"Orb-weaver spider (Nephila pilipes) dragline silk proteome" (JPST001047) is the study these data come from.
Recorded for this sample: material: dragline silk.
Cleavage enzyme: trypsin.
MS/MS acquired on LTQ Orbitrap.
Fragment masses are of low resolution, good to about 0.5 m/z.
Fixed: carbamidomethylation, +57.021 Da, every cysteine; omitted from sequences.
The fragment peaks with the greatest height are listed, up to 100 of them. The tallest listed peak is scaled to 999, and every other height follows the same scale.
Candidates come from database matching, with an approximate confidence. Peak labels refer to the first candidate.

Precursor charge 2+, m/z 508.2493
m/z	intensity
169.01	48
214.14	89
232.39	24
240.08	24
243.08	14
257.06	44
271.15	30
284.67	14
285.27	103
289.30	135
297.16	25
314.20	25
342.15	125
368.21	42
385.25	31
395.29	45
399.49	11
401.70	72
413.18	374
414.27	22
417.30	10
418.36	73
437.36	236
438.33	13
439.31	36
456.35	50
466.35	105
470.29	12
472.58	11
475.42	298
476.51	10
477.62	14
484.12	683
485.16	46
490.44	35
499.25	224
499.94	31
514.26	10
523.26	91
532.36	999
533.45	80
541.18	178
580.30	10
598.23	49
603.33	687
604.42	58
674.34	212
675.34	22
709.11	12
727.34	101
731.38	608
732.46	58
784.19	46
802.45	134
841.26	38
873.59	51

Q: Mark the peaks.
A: y(2) (289.30), y(3) (418.36), y(6) (731.38), y(7) (802.45), b(2) (214.14), b(3) (285.27), b(6) (598.23), b(7) (727.34), y(2)-H2O (271.15), precursor-H2O++ (499.25), y(6) isotope (732.46)

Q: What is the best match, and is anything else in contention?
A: RGAPSEENR
Probability: 95%
Lower-ranked matches: nothing close

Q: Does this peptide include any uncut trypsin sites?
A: The number of missed sites is 1: after R1.

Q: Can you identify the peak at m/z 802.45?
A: m/z 802.45 corresponds to y(7), i.e. the last 7 residues (APSEENR), charge 1+.

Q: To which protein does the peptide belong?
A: Uncharacterized protein (NPIL_566411, A0A8X6KFA9), residues 48 to 56.

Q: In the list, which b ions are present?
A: b2, b3, b6 and b7.